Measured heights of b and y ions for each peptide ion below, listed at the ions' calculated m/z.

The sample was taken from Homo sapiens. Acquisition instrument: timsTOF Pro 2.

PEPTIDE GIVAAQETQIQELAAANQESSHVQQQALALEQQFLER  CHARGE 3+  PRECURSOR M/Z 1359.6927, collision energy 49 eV
• 341.218; 41 = b4
• 412.255; 49 = b5
• 540.314; 45 = b6
• 669.357; 33 = b7
• 770.404; 11 = b8
• 820.431; 62 = y6
• 898.463; 35 = b9
• 949.474; 19 = y7
• 1011.547; 4 = b10
• 1062.558; 20 = y8
• 1133.595; 28 = y9
• 1277.636; 48 = y22^2
• 1313.154; 46 = y23^2
• 1317.716; 100 = y11

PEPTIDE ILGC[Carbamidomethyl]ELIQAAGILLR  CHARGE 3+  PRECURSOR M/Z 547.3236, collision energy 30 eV
• 514.371; 54 = y4
• 571.393; 76 = y5
• 642.430; 55 = y6
• 686.354; 55 = b6
• 713.467; 100 = y7
• 841.525; 77 = y8

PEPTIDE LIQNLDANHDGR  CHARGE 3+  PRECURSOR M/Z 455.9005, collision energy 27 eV
• 232.140; 31 = y2
• 335.157; 47 = y6^2
• 347.167; 25 = y3
• 355.234; 33 = b3
• 392.670; 82 = y7^2
• 449.212; 48 = y8^2
• 469.277; 19 = b4
• 484.226; 54 = y4
• 506.234; 44 = y9^2
• 570.263; 38 = y10^2
• 598.269; 45 = y5
• 669.306; 100 = y6
• 784.333; 100 = y7
• 882.468; 11 = b8
• 897.417; 33 = y8
• 1011.460; 27 = y9

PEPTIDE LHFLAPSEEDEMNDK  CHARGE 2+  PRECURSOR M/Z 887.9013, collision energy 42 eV
• 251.150; 49 = b2
• 262.140; 48 = y2
• 398.219; 100 = b3
• 511.303; 30 = b4
• 582.340; 50 = b5
• 636.266; 34 = y5
• 751.293; 62 = y6
• 895.467; 39 = b8
• 1096.410; 44 = y9
• 1193.463; 53 = y10
• 1264.500; 55 = y11
• 1377.584; 55 = y12
• 1524.652; 28 = y13

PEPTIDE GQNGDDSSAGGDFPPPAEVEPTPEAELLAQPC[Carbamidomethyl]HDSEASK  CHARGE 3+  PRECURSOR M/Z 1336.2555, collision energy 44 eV
• 587.206; 77 = b6
• 761.270; 77 = b8
• 773.342; 93 = y7
• 832.307; 70 = b9
• 946.350; 64 = b11
• 1030.426; 64 = y9
• 1061.377; 100 = b12
• 1105.008; 87 = y20^2
• 1208.445; 84 = b13
• 1305.498; 37 = b14
• 1400.161; 87 = y26^2
• 1402.551; 44 = b15
• 1588.230; 17 = y30^2

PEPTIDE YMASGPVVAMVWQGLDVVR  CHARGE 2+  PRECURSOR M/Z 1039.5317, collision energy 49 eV
• 295.111; 37 = b2
• 366.148; 53 = b3
• 373.256; 57 = y3
• 453.180; 52 = b4
• 488.283; 65 = y4
• 510.202; 33 = b5
• 658.388; 100 = y6
• 706.323; 25 = b7
• 786.447; 43 = y7
• 805.391; 33 = b8
• 876.428; 36 = b9
• 972.526; 39 = y8
• 1007.469; 11 = b10
• 1071.595; 31 = y9
• 1106.537; 22 = b11
• 1202.635; 22 = y10
• 1273.672; 30 = y11
• 1372.741; 24 = y12
• 1471.809; 50 = y13

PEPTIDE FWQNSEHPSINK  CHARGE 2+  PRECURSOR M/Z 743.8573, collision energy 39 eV
• 334.155; 71 = b2
• 461.272; 6 = y4
• 558.325; 46 = y5
• 695.383; 74 = y6
• 824.426; 15 = y7
• 911.458; 55 = y8
• 929.390; 100 = b7
• 1025.501; 38 = y9
• 1153.560; 56 = y10

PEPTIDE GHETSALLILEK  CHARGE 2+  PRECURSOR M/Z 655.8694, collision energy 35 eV
• 276.155; 65 = y2
• 324.130; 54 = b3
• 389.239; 69 = y3
• 425.178; 48 = b4
• 502.324; 34 = y4
• 512.210; 46 = b5
• 583.247; 59 = b6
• 615.408; 85 = y5
• 696.331; 47 = b7
• 809.415; 100 = b8
• 886.561; 28 = y8
• 922.499; 23 = b9
• 987.608; 37 = y9
• 1116.651; 34 = y10

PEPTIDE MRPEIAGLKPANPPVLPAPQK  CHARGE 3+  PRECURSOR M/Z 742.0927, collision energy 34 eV
• 372.224; 56 = y3
• 378.197; 52 = b7^2
• 473.790; 95 = y9^2
• 514.244; 37 = b4
• 540.314; 51 = y5
• 582.832; 72 = b11^2
• 614.856; 99 = y12^2
• 639.853; 100 = b12^2
• 653.398; 59 = y6
• 698.365; 55 = b6
• 752.466; 54 = y7
• 755.387; 69 = b7
• 842.982; 50 = b16^2
• 849.519; 33 = y8
• 868.471; 49 = b8
• 927.027; 36 = b18^2
• 946.572; 36 = y9
• 969.065; 48 = y19^2
• 996.566; 26 = b9
• 1060.615; 44 = y10
• 1228.705; 50 = y12
• 1278.699; 67 = b12

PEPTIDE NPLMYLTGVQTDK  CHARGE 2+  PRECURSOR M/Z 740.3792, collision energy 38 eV
• 325.187; 65 = b3
• 363.187; 63 = y3
• 456.228; 59 = b4
• 491.246; 42 = y4
• 590.314; 76 = y5
• 619.291; 48 = b5
• 647.336; 45 = y6
• 732.375; 43 = b6
• 748.384; 60 = y7
• 833.423; 66 = b7
• 861.468; 100 = y8
• 1024.531; 44 = y9
• 1155.571; 50 = y10
• 1218.619; 51 = b11
• 1268.656; 41 = y11
• 1365.708; 39 = y12

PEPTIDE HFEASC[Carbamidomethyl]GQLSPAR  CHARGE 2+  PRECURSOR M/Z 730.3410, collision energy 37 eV
• 485.214; 67 = b4
• 543.325; 43 = y5
• 572.246; 100 = b5
• 888.436; 73 = y8
• 917.357; 26 = b8
• 975.468; 34 = y9
• 1046.505; 51 = y10
• 1175.547; 58 = y11
• 1322.616; 20 = y12

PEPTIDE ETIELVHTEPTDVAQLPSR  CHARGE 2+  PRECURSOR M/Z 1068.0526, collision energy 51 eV
• 359.204; 53 = y3
• 472.288; 31 = y4
• 473.224; 100 = b4
• 586.308; 88 = b5
• 600.346; 60 = y5
• 671.383; 78 = y6
• 685.377; 25 = b6
• 770.452; 56 = y7
• 822.436; 29 = b7
• 923.483; 33 = b8
• 986.527; 35 = y9
• 1052.526; 31 = b9
• 1083.579; 64 = y10
• 1212.622; 19 = y11
• 1313.670; 71 = y12
• 1450.729; 20 = y13
• 1549.797; 35 = y14

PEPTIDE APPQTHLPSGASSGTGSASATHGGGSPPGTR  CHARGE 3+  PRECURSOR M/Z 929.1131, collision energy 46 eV
• 495.256; 45 = b5
• 527.294; 72 = y5
• 591.286; 96 = y13^2
• 614.326; 85 = y6
• 632.315; 31 = b6
• 671.347; 59 = y7
• 698.832; 77 = y16^2
• 728.369; 89 = y8
• 745.399; 91 = b7
• 749.356; 76 = y17^2
• 767.368; 68 = b17^2
• 785.390; 80 = y9
• 842.452; 55 = b8
• 900.417; 79 = y21^2
• 922.449; 63 = y10
• 929.484; 52 = b9
• 1020.970; 44 = y24^2
• 1023.497; 100 = y11
• 1077.512; 61 = y25^2
• 1094.534; 63 = y12
• 1181.566; 50 = y13
• 1196.565; 73 = y27^2